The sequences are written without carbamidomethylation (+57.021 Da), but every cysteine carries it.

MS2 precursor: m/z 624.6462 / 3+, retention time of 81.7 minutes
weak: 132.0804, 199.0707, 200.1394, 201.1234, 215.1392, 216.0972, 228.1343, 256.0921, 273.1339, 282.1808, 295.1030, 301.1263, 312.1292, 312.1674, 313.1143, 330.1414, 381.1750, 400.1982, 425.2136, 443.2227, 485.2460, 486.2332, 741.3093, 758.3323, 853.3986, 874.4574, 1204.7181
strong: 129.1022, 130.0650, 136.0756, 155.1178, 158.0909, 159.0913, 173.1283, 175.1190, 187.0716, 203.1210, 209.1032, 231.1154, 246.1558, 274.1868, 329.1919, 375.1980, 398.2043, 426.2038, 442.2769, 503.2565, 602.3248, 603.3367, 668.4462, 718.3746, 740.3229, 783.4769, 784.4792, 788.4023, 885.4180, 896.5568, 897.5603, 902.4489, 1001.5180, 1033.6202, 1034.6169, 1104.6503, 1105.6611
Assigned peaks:
y1 +R	175.12
y2 +A	246.16
y3 +E	375.20
y4 +Q	503.26
y5 +V	602.32
y6 +W	788.40
y7 +N	902.45
y8 +V	1001.52
b2 +QS	216.10
b3 +N	330.14
b4 +I	443.22
b7 +EGE	758.33
y1-NH3	158.09
y4-H2O	485.25
y4-NH3	486.23
y7-NH3	885.42
b2-NH3	199.07
b3-H2O	312.13
b3-NH3	313.11
b4-H2O	425.21
b4-NH3	426.20
b7-H2O	740.32
b7-NH3	741.31
b8-H2O	853.40
EG internal	187.07
NI-CO internal	200.14
NI internal	228.13
VNW internal	400.20
immonium W	159.09
Interpretation: QSNIEGEIVNWVQEAR (confidence 50%) or QSNIEGELVNWVQEAR (confidence 50%)
I/L variants: identical fragment masses.

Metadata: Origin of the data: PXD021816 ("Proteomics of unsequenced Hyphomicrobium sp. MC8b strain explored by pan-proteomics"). The sample originates from Hyphomicrobium sp. MC8b. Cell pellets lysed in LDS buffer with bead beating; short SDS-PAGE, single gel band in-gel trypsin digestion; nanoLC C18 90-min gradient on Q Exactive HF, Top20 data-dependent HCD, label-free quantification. The sample: strain: MC8b; material: cells; medium: mineral minimal medium; time: exponential phase; genome: PRJEB40967. The peptides come from proteins digested with trypsin. Mass spectrometer: Q Exactive HF.